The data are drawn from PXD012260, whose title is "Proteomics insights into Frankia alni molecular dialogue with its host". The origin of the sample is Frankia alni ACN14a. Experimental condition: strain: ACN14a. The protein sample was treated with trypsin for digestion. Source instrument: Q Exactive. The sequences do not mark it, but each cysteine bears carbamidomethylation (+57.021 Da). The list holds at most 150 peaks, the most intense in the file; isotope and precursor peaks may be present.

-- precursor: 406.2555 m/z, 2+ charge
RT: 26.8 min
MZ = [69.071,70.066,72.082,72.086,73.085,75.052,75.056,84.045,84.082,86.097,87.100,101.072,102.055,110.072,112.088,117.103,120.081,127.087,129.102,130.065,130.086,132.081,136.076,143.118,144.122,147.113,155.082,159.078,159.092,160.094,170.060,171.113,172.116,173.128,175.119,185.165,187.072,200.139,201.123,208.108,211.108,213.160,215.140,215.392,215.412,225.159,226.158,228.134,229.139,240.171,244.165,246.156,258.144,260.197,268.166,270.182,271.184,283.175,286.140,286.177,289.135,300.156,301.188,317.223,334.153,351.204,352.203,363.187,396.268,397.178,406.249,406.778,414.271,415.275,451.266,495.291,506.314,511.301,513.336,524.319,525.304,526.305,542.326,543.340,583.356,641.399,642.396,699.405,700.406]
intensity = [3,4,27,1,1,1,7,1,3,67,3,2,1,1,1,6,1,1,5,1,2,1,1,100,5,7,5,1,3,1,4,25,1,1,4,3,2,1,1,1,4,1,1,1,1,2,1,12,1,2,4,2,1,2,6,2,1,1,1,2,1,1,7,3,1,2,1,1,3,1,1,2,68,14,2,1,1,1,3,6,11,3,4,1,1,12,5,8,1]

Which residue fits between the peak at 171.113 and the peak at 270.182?
The gap comes to 99.069. The residue that fits is valine (V), residue mass 99.068.

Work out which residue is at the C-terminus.
K, that is, lysine.

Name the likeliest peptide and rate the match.
GIVQPGLK (very high, 99%)

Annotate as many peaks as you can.
m/z 143.118: a2
m/z 414.271: y4
m/z 86.097: L/I immonium
m/z 72.082: V immonium
m/z 171.113: b2
m/z 415.275: y4 iso1
m/z 228.134: internal-VQ
m/z 641.399: y6
m/z 525.304: y5-NH3
m/z 147.113: y1
m/z 268.166: internal-PGL
m/z 129.102: y1-H2O
m/z 642.396: y6 iso1
m/z 144.122: a2 iso1
m/z 155.082: internal-PG
m/z 70.066: P immonium
m/z 542.326: y5
m/z 84.082: K-NH3 immonium
m/z 185.165: internal-IV-CO
m/z 87.100: L/I immonium iso1
m/z 526.305: y5-NH3 iso1
m/z 270.182: b3
m/z 130.086: y1-NH3
m/z 101.072: Q immonium
m/z 260.197: y2
m/z 172.116: b2 iso1
m/z 84.045: Q-NH3 immonium
m/z 495.291: b5
m/z 229.139: internal-VQ iso1
m/z 213.160: internal-IV
m/z 200.139: internal-VQ-CO
m/z 73.085: V immonium iso1
m/z 127.087: internal-PG-CO
m/z 271.184: b3 iso1
Probable co-eluting peptide: IGEVIGPK [z=2] - y2 244.165, b3 300.156, y3 301.188, y5 513.336, y7 699.405